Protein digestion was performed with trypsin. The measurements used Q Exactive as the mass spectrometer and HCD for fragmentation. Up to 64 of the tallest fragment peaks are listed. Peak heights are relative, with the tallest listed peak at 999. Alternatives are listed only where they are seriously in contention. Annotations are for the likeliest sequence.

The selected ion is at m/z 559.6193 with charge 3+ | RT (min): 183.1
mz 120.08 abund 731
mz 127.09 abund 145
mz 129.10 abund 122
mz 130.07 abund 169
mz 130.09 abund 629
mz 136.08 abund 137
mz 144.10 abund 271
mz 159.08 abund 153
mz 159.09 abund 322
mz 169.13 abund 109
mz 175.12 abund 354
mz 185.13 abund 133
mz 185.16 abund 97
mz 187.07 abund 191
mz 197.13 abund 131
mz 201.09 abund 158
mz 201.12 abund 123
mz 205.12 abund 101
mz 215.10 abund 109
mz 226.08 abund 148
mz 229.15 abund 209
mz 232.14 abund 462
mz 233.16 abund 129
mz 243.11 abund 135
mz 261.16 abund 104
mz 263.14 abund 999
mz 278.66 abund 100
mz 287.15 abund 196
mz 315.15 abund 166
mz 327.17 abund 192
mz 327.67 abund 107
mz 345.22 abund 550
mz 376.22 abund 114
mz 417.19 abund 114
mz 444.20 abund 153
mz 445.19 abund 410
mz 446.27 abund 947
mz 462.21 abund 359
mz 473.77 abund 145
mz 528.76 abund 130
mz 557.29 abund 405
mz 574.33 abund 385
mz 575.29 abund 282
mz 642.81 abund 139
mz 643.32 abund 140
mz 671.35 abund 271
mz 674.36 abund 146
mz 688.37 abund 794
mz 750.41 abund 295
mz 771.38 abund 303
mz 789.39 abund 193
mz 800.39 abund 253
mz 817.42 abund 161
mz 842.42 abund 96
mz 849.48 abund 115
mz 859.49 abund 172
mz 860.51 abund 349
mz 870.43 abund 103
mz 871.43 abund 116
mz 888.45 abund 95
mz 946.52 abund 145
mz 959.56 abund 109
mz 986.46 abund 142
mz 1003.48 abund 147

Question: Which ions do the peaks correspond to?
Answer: 175.12: y1 +R, 232.14: y2 +G, 345.22: y3 +L, 446.27: y4 +T, 574.33: y5 +Q, 688.37: y6 +N, 817.42: y7 +E, 888.45: y8 +A, 1003.48: y9 +D, 315.15: b2 +QW, 462.21: b3 +F, 575.29: b4 +L, 674.36: b5 +V, 789.39: b6 +D, 278.66: y5-H2O++, 671.35: y6-NH3, 800.39: y7-NH3, 871.43: y8-NH3, 986.46: y9-NH3, 444.20: b3-H2O, 445.19: b3-NH3, 557.29: b4-H2O, 771.38: b6-H2O, 842.42: b7-H2O, 287.15: a2, 159.08: int. DA-CO, 187.07: int. DA, 201.09: int. AE, 215.10: int. VD, 233.16: int. FL-CO, 243.11: int. NQ, 261.16: int. FL, 120.08: imm. F, 159.09: imm. W

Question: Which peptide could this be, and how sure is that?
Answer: QWFLVDAENQTLGR (secure, 99%)

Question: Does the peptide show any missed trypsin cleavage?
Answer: There are none.